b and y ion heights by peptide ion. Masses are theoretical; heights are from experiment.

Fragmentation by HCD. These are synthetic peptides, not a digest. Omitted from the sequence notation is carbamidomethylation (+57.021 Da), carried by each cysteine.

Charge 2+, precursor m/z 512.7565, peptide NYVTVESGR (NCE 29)
175.119 2 y1+
232.140 1 y2+
278.114 35 b2+
319.172 10 y3+
377.182 26 b3+
448.215 16 y4+
478.230 2 b4+
547.283 19 y5+
648.331 100 y6+
747.400 86 y7+
910.463 2 y8+

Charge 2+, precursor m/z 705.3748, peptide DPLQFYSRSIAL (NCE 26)
132.102 17 y1+
203.139 57 y2+
213.087 24 b2+
326.171 41 b3+
454.230 53 b4+
504.251 12 b8++
542.793 6 y9++
547.767 64 b9++
559.356 5 y5+
599.335 7 y10++
601.298 22 b5+
604.309 19 b10++
639.828 66 b11++
646.388 25 y6+
647.861 13 y11++
764.361 11 b6+
809.452 46 y7+
956.520 100 y8+
1007.495 9 b8+
1084.579 56 y9+
1094.526 20 b9+
1197.663 13 y10+
1207.611 34 b10+
1278.648 7 b11+

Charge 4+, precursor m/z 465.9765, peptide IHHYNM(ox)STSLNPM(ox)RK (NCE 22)
251.150 17 b2+
274.155 33 y4++
333.161 33 b5++
406.679 50 b6++
431.234 17 y7++
481.758 50 y8++
525.274 67 y9++
537.585 17 y13+++
544.235 17 b9++
547.302 50 y4+
583.272 100 y14+++
598.792 33 y10++

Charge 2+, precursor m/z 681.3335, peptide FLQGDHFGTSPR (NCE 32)
175.119 11 y1+
261.160 26 b2+
272.172 16 y2+
359.204 14 y3+
389.218 11 b3+
401.204 20 y7++
458.717 3 y8++
460.251 9 y4+
487.228 24 y9++
517.273 66 y5+
551.257 45 y10++
561.267 5 b5+
607.799 54 y11++
664.341 64 y6+
698.326 14 b6+
801.400 72 y7+
845.394 9 b7+
902.416 3 b8+
916.427 20 y8+
973.449 100 y9+
1003.463 4 b9+
1090.495 3 b10+
1101.507 63 y10+
1214.591 5 y11+

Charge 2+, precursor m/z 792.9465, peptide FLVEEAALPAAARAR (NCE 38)
175.119 44 y1+
246.156 7 y2+
261.160 100 b2+
356.714 27 y7++
360.228 16 b3+
413.256 6 y8++
484.293 8 y10++
548.815 8 y11++
613.336 17 y12++
662.870 16 y13++
712.421 84 y7+
719.412 7 y14++
825.505 19 y8+
896.542 20 y9+
967.580 11 y10+
1096.622 17 y11+
1183.636 5 b12+
1225.665 6 y12+
1324.733 6 y13+

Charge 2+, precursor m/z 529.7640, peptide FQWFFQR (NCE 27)
175.119 4 y1+
276.134 41 b2+
303.178 4 y2+
450.246 12 y3+
456.230 2 y6++
462.214 5 b3+
597.314 26 y4+
609.282 1 b4+
783.394 100 y5+
911.452 3 y6+